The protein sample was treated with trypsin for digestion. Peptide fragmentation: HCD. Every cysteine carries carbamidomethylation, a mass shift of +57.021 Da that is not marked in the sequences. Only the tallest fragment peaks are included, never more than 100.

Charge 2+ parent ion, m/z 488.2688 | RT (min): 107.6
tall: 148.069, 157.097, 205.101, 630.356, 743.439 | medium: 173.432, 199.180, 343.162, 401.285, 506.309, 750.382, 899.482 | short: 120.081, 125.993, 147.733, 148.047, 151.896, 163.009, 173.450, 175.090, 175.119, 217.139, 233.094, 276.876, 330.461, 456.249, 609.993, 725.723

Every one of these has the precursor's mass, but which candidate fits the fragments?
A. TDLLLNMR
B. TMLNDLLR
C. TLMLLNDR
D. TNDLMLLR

Best fit: B

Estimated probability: 0.98
Peak labels: {"y1": 175.119, "a2": 205.101, "b2": 233.094, "int(LND)": 343.162, "y3": 401.285, "y5": 630.356, "y6": 743.439}